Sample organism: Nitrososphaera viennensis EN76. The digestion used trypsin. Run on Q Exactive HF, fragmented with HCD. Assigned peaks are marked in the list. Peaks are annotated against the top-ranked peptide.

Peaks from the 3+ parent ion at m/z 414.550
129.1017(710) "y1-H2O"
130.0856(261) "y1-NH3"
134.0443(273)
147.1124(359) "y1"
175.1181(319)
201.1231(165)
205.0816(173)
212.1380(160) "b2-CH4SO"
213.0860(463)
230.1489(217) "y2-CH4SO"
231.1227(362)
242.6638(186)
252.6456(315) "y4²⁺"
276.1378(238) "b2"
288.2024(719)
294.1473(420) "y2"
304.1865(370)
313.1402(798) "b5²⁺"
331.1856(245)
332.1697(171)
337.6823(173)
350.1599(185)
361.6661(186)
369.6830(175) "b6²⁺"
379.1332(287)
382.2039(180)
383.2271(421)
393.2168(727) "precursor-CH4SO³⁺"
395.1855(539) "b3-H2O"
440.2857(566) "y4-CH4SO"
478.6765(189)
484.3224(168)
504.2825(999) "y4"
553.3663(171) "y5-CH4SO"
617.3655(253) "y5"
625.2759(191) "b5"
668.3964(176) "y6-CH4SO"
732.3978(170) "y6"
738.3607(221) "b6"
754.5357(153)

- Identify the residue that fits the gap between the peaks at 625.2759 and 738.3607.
  The difference is 113.0848, which corresponds to leucine or isoleucine (L/I), residue mass 113.0841.

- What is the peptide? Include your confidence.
  M(ox)KHPDLPLM(ox)K
ID confidence: confident, 99%

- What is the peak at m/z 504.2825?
  Peak at m/z 504.2825, assigned y4: the last 4 residues (PLMK), charge 1+.

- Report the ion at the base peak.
  Peak at m/z 504.2825, assigned y4: the last 4 residues (PLMK), charge 1+.

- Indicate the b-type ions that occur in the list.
  b2, b5 and b6.

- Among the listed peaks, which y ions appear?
  y1, y2, y4, y5 and y6.